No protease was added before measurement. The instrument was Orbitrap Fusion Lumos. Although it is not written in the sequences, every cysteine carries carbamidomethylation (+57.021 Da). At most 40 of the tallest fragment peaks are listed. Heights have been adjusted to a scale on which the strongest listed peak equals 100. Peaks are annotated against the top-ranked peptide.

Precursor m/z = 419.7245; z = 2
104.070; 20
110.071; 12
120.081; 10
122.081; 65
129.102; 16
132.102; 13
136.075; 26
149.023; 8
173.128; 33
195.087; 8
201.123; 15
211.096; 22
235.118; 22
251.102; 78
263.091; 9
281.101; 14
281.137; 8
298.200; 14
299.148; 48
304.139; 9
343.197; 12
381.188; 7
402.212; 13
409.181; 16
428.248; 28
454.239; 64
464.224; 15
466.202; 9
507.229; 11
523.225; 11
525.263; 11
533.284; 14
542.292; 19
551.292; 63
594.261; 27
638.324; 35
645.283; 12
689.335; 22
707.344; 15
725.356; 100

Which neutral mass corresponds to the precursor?
The m/z less the proton mass (1.00728), all multiplied by 2, is 837.434 Da.

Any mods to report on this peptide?
No modification to report.

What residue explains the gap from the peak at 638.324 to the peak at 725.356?
The spacing of 87.032 matches serine (S), whose residue mass is 87.032.

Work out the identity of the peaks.
110.07  immonium H
132.10  y1
173.13  a2
201.12  b2
409.18  int. SSPH
454.24  y5
551.29  y6
638.32  y7
689.34  b8-H2O
707.34  b8
725.36  y8

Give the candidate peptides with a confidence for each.
  LSSPHGGAL - 99%